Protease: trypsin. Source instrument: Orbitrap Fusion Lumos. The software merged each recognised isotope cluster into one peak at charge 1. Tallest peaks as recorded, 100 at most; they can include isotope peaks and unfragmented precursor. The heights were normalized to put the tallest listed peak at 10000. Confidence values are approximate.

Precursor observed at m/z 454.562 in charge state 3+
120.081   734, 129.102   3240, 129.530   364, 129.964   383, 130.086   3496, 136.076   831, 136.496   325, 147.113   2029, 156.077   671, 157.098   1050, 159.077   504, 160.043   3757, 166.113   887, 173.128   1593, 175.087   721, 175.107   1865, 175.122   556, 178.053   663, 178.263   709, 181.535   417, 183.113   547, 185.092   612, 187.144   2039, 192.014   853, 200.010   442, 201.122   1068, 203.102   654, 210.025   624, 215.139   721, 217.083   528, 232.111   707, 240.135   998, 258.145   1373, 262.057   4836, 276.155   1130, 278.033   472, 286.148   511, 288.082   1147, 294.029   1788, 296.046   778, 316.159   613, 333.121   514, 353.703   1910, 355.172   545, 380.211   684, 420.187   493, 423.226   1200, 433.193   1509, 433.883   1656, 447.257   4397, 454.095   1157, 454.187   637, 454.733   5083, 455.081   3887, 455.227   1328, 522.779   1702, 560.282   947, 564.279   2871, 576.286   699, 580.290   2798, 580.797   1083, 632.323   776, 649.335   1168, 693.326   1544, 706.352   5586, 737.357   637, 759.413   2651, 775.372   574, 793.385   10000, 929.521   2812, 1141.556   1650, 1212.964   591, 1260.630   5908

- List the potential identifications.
  TTDDGLKAHFEK
Estimated probability: 0.99

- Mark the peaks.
  m/z 147.113: y(1) +K
m/z 276.155: y(2) +E
m/z 423.226: y(3) +F
m/z 560.282: y(4) +H
m/z 759.413: y(6) +KA
m/z 380.211: y(6)++
m/z 929.521: y(8) +GL
m/z 522.779: y(9)++ +D
m/z 580.290: y(10)++ +D
m/z 1260.630: y(11) +T
m/z 203.102: b(2) +TT
m/z 129.102: y(1)-H2O
m/z 130.086: y(1)-NH3
m/z 258.145: y(2)-H2O
m/z 1141.556: y(10)-H2O
m/z 185.092: b(2)-H2O
m/z 175.107: a(2)
m/z 288.082: int(DDG)
m/z 120.081: immonium F
m/z 580.797: y(10)++ isotope

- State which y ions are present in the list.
  y1, y2, y3, y4, y6, y8, y9, y10 and y11.

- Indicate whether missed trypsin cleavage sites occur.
  1, on the C-terminal side of K7.